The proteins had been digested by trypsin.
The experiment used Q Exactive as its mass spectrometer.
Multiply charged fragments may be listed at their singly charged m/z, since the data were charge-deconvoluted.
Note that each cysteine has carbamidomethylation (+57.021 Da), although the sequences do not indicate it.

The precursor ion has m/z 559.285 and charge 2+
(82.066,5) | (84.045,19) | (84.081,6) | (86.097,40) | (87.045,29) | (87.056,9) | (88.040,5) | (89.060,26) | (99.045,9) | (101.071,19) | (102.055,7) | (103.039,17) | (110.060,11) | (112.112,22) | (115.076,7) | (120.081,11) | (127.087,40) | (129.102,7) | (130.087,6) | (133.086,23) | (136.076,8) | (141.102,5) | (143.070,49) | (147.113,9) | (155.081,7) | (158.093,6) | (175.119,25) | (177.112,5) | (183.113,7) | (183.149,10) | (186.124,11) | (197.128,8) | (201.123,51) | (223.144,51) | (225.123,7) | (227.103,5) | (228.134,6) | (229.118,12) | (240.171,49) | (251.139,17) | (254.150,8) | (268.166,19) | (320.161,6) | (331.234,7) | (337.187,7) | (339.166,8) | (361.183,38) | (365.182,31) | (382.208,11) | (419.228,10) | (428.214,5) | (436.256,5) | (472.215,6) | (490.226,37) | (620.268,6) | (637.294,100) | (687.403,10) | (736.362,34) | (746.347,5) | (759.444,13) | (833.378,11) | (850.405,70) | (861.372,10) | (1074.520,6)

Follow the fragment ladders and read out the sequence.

The precursor at m/z 559.285 with charge 2+ has a neutral mass of 1116.555 Da.

With water plus a proton (19.018) as the starting point, the y ladder from the C-terminus reads:
y1 175.119: +156.101 = R
y ion 361.183: +186.064 = possibly W, or A + D, or E + G
y ion 490.226: +129.043 = E
y ion 637.294: +147.068 = F
y ion 736.362: +99.068 = V
y ion 850.405: +114.043 = N
The whole peptide (MH+) lies 267.16 above the last y ion, matching a gap, left open

b series read N-terminus first; origin at a proton (1.007):
b ion 155.081: +154.074 = possibly G + P
b ion 268.166: +113.085 = L/I
b ion 382.208: +114.042 = N

These steps get as far as <154.074>LNVFE<186.064>R, leaving the gaps open. Any L could be I.

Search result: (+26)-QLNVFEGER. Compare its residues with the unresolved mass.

- (+26)-Q: calculated 154.074, observed 154.074
- GE: calculated 186.064, observed 186.064
Its calculated mass is 1116.556 Da, and the precursor gives 1116.555.

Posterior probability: 0.85
Peaks accounted for:
* 84.045 = imm(E-H2O)
* 86.097 = imm(L/I)
* 87.056 = imm(N)
* 101.071 = imm(Q)
* 102.055 = imm(E)
* 120.081 = imm(F)
* 127.087 = a1
* 155.081 = b1
* 158.093 = y1-NH3
* 175.119 = y1
* 228.134 = LN internal
* 240.171 = a2
* 251.139 = b2-NH3
* 268.166 = b2
* 361.183 = y3
* 365.182 = b3-NH3
* 382.208 = b3
* 472.215 = y4-H2O
* 490.226 = y4
* 620.268 = y5-NH3
* 637.294 = y5
* 736.362 = y6
* 833.378 = y7-NH3
* 850.405 = y7